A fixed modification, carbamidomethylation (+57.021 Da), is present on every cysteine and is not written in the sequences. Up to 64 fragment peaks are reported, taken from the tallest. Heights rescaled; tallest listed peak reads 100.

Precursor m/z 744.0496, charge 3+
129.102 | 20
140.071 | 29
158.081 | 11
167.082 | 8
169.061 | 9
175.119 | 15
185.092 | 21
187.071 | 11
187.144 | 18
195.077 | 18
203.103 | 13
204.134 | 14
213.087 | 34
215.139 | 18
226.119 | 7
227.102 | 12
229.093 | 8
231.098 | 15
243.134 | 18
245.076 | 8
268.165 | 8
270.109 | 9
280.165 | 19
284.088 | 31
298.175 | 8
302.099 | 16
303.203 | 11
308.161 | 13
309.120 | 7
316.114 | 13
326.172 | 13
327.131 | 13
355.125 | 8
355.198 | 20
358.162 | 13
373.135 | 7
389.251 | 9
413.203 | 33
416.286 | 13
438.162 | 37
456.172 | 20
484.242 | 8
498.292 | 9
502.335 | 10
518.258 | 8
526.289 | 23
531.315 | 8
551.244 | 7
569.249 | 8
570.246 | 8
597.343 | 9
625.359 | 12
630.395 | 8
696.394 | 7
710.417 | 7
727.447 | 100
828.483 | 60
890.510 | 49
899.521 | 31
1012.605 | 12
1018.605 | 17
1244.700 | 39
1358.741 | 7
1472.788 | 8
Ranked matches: {"ETLEDAVNNPEKYPQLTIR": "confident"}
Modifications: none; Molecular formula: C97H156N26O34; Precursor mass error: -0.3 ppm; Explained intensity: 38%; Bonds covered: 11 of 18; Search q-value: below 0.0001; Source protein: Autonomous glycyl radical cofactor (grcA, B4F057); Location: 81-99; Protein's organism: Proteus mirabilis; Measured neutral mass: 2229.127 Da
Annotated peaks:
  175.12 y1+
  389.25 y3+
  502.34 y4+
  630.40 y5+
  727.45 y6+
  890.51 y7+
  1018.61 y8+
  1244.70 y10+
  1358.74 y11+
  1472.79 y12+
  231.10 b2+
  710.42 y6-NH3+
  213.09 b2-H2O+
  326.17 b3-H2O+
  570.25 b5-H2O+
  203.10 a2+
  316.11 EDA internal
  355.20 PEK internal
  358.16 LED internal
  518.26 PEKY internal
Probable second peptide in the scan: EGDATLAPSLDLVGK [z=2] - b2+ 187.07, y2+ 204.13, b3+ 302.10, y3+ 303.20, b4+ 373.14, y4+ 416.29, y5+ 531.32, y8+ 828.48, y9+ 899.52, y10+ 1012.61

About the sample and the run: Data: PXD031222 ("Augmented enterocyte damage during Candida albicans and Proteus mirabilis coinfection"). Organisms in this study: Candida albicans and Proteus mirabilis HI4320. Conditions of this sample: strain: HI4320; medium: KBM cell culture medium; treatment: none (unconditioned medium); time: 5 h. Protease: trypsin. The experiment used Q Exactive HF as its mass spectrometer.